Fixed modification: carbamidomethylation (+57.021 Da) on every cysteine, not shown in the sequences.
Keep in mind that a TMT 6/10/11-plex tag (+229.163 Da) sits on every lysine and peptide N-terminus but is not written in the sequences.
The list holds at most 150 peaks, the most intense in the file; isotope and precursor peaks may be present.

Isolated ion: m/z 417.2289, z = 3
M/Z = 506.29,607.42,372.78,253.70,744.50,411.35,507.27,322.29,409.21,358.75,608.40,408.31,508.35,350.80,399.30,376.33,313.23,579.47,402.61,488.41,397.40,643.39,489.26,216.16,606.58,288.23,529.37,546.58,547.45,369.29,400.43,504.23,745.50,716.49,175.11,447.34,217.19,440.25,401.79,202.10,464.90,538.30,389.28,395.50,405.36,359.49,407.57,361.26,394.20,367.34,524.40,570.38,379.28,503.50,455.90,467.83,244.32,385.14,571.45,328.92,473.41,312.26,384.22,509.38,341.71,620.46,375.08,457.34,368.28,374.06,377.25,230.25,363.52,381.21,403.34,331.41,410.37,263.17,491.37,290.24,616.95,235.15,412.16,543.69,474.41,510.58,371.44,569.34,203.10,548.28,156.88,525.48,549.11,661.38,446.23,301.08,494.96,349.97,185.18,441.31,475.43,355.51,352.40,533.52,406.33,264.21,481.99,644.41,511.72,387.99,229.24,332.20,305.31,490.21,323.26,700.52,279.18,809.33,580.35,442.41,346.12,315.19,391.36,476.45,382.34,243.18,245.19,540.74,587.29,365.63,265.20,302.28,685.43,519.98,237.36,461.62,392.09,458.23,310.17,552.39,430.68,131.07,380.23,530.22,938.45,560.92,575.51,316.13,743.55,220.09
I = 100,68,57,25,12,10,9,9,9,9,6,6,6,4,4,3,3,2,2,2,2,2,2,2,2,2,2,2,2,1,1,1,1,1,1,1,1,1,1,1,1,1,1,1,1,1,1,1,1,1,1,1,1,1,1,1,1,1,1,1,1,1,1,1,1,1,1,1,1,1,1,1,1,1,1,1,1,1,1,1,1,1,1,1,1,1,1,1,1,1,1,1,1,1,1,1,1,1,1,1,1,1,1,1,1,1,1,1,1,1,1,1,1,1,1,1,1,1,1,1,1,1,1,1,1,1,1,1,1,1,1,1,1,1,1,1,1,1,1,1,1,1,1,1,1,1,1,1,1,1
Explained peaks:
m/z 322.29: y2
m/z 409.21: y3
m/z 506.29: y4
m/z 253.70: y4++
m/z 643.39: y5
m/z 508.35: b2
m/z 607.42: b3
m/z 744.50: b4
m/z 372.78: b4++
m/z 488.41: y4-H2O
m/z 313.23: y5-H2O++
m/z 579.47: a3
m/z 411.35: precursor-H2O+++
m/z 410.37: y3 M+1
m/z 507.27: y4 M+1
m/z 509.38: b2 M+1
m/z 608.40: b3 M+1
m/z 644.41: y5 M+1
m/z 745.50: b4 M+1
Ranking:
1. MFVHPSFR (almost certain, 99%)
Mods: only the fixed ones; Chemical formula: C56[13C]4H89N14[15N]O12S; Theoretical neutral mass: 1248.6640 Da; Precursor error: +0.7 ppm; Share of listed intensity explained: 76%; Bonds covered: 5 of 7; Organism: Homo sapiens; Precursor neutral mass: 1248.665 Da; Residues whose order the peaks leave open: M1-F2, F7-R8

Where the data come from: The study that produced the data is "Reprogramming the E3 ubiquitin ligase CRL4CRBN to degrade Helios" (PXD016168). The sample analysed here came from Homo sapiens. Sample details: run type: fraction series; strain: Jurkat; material: cells; health: T-cell acute lymphoblastic leukemia cell line; time: 4 hours; tmt channels: vehicle (DMSO) x3, ALV1 1 µM, ALV2 1 µM; fraction: 16. Digested with trypsin. Peptides were fragmented with CID and the spectra were recorded on Orbitrap Fusion Lumos. MS2 resolution: low (0.5 m/z tolerance).